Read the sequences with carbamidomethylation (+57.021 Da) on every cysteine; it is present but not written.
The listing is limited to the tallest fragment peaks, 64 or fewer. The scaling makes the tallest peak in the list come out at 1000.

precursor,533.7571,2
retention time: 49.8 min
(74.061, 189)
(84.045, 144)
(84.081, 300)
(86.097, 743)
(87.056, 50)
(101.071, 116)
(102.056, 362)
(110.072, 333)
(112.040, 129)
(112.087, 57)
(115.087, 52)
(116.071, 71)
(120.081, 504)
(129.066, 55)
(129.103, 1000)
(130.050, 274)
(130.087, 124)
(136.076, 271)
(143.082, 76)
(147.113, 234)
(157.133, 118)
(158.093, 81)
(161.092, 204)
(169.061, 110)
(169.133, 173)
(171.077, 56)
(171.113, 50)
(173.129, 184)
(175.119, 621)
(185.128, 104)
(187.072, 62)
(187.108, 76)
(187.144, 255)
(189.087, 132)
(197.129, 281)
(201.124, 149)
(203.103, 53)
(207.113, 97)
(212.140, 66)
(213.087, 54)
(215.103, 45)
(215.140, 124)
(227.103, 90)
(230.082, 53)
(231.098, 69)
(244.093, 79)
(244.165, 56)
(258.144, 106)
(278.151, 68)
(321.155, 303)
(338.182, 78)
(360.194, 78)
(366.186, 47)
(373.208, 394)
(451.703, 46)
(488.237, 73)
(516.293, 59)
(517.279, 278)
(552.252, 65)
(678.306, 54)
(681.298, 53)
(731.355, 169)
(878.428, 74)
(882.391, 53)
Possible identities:
  TSFGSVDPEK | 99%
Mods: none | Chemical formula: C46H71N11O18 | Theoretical neutral mass: 1065.4979 Da | Error: +1.7 ppm | Explained intensity: 39% | Species: Caenorhabditis elegans | Observed mass: 1065.500 Da
Assigned peaks:
- y1, 147.11
- y3, 373.21
- y4, 488.24
- y7, 731.36
- y7++, 366.19
- y8, 878.43
- b2, 189.09
- y1-H2O, 129.10
- y1-NH3, 130.09
- y2-H2O, 258.14
- b2-H2O, 171.08
- a1, 74.06
- a2, 161.09
- immonium E-H2O, 84.05
- immonium K-NH3, 84.08
- immonium E, 102.06
- immonium F, 120.08

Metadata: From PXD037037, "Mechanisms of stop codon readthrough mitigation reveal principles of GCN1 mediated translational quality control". Organisms in this study: Caenorhabditis elegans and Homo sapiens. The proteins had been digested by trypsin. Tandem mass spectra were obtained on Q Exactive HF by means of HCD fragmentation.